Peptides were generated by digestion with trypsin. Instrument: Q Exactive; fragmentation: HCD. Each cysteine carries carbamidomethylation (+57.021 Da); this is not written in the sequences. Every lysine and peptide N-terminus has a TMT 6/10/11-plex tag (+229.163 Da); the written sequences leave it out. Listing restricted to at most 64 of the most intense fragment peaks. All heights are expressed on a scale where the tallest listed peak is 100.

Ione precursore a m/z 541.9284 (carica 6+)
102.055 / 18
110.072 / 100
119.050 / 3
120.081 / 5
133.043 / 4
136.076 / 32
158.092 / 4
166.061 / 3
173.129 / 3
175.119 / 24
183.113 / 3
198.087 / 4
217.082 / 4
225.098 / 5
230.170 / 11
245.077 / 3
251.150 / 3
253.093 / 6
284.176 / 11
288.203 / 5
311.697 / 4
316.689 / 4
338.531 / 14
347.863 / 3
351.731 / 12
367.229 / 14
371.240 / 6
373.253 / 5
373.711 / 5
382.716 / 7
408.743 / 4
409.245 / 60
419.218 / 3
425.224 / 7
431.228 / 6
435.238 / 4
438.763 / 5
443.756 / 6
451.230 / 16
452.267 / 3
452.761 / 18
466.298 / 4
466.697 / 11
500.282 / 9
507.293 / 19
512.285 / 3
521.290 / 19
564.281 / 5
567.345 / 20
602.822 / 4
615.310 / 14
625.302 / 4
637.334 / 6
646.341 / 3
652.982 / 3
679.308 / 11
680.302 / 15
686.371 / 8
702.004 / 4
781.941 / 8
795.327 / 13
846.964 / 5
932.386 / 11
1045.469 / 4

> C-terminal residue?
Arginine, i.e. R.

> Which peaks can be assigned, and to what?
110.072 [imm. H]; 409.245 [b3(2+)]; 136.076 [imm. Y]; 175.119 [y1]; 521.290 [b5(2+)]; 102.055 [imm. E]; 452.761 [b4(2+)]; 451.230 [y3]; 680.302 [y5]; 795.327 [y6]; 351.731 [b2(2+)]; 230.170 [tag ion]; 932.386 [y7]; 466.697 [y7(2+)]; 637.334 [b7-18(2+)]; 443.756 [b4-18(2+)]; 431.228 [b7(3+)]; 253.093 [HD internal]; 225.098 [SH internal]; 120.081 [imm. F]; 625.302 [b12(3+)]; 133.043 [imm. C(cam)]; 602.822 [b6(2+)]; 158.092 [y1-17]; 1045.469 [y8]; 217.082 [DT internal]; 646.341 [b7(2+)]; 347.863 [b5(3+)]; 251.150 [IH internal]; 512.285 [b5-18(2+)]

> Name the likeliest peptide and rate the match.
1. KDDSHYSLCHGDTAGVIHDNDFER 99%

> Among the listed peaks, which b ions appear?
b2, b3, b4, b5, b6, b7 and b12.

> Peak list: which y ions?
y1, y3, y5, y6, y7 and y8.

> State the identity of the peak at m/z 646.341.
The signal at m/z 646.341 corresponds to b7(2+), namely the first 7 residues (KDDSHYS), charge 2+.